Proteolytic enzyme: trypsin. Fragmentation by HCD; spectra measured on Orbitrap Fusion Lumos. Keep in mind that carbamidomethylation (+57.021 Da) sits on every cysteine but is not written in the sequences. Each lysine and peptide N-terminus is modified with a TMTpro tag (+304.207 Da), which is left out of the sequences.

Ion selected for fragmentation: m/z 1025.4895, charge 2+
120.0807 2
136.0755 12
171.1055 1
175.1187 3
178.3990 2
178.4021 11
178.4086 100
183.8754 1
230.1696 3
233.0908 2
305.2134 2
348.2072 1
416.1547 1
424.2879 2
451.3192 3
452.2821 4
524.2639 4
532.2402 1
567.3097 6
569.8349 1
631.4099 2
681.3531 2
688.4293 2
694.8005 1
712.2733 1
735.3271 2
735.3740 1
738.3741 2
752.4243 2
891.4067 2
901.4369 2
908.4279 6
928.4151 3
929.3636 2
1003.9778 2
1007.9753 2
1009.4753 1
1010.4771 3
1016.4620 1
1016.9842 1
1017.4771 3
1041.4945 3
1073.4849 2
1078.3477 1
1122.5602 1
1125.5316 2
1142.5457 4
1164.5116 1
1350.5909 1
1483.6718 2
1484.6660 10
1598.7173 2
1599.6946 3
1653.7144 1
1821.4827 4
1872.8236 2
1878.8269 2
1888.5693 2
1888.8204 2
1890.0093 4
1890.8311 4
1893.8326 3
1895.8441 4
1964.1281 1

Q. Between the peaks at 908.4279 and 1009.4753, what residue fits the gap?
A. The interval measures 101.0474 and matches threonine (T), residue mass 101.0477.

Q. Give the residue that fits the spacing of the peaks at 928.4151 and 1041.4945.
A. The step is 113.0794; leucine or isoleucine (L/I) has residue mass 113.0841 and matches it.

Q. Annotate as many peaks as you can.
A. imm(F) at 120.0807, y1 at 175.1187, intact tag at 305.2134, a1 at 424.2879, b1 at 452.2821, y4 at 524.2639, b2 at 567.3097, y8-NH3 at 891.4067, y8 at 908.4279, b5 at 928.4151, y9 at 1009.4753, b6 at 1041.4945, y10 at 1122.5602, b7 at 1142.5457, y13 at 1483.6718

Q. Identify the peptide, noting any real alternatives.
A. FDSNCITPGTEFMAR (confidence 99%)

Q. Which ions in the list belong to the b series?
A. b1, b2, b5, b6 and b7.

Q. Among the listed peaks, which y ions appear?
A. y1, y4, y8, y9, y10 and y13.

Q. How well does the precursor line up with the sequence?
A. Referenced to the computed m/z of 1025.4883, the error is +1.2 ppm.

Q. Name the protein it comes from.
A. 5'-3' exoribonuclease 1 (XRN1, Q8IZH2), residues 128 to 142.